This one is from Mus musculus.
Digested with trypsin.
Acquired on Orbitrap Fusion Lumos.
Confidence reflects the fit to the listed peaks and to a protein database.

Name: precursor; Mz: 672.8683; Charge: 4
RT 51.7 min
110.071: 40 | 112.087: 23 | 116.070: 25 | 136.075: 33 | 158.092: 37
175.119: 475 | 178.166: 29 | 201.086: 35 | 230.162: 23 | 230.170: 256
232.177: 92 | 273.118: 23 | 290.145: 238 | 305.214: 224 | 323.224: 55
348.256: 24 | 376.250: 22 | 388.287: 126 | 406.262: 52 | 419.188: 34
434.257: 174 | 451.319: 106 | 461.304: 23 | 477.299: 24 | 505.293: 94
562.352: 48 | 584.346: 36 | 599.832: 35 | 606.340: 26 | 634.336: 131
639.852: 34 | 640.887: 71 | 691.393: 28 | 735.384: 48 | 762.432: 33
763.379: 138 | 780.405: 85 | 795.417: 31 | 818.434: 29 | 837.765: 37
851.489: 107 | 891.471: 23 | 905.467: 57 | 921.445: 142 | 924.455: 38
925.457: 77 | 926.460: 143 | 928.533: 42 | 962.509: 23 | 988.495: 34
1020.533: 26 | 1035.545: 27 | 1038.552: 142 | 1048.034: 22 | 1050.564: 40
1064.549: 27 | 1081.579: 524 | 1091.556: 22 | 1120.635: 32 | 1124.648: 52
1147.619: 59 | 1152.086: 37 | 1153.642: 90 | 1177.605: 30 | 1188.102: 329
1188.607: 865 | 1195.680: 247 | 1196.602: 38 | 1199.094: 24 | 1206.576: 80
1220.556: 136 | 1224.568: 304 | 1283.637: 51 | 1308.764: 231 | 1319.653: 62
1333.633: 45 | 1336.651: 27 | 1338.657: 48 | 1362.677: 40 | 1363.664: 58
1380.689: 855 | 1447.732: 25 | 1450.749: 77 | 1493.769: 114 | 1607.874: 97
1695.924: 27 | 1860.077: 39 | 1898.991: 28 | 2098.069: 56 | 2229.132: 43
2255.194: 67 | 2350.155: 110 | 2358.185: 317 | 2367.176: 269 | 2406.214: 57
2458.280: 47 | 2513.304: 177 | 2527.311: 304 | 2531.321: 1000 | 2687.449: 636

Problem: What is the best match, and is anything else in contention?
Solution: [+304.2071]-EAEEK[+304.2071]LPSDTEK[+304.2071]EDR
Confidence: 0.99
Also possible: nothing close

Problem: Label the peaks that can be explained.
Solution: 1380.689 = y9, 1081.579 = y6, 175.119 = y1, 1195.680 = b5, 290.145 = y2, 1308.764 = b6, 305.214 = intact tag, 434.257 = b1, 763.379 = b4, 634.336 = b3, 1493.769 = y10, 851.489 = y4, 1607.874 = b9, 505.293 = b2, 2255.194 = y14, 1363.664 = y9-NH3, 406.262 = a1, 1283.637 = y8, 735.384 = a4, 1362.677 = y9-H2O, 1196.602 = y7, 158.092 = y1-NH3, 419.188 = y3, 762.432 = int(AEEK[+304.2071]), 691.393 = int(EEK[+304.2071]), 1064.549 = y6-NH3, 606.340 = a3, 477.299 = a2, 962.509 = int(PSDTEK[+304.2071]), 273.118 = y2-NH3, 112.087 = imm. R-NH3

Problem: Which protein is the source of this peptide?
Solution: Reticulon-4 (Rtn4, Q99P72), residues 946 to 960.

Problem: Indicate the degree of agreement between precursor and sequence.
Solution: A theoretical m/z of 672.8682 puts the error at +0.2 ppm.

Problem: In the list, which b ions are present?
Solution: b1, b2, b3, b4, b5, b6 and b9.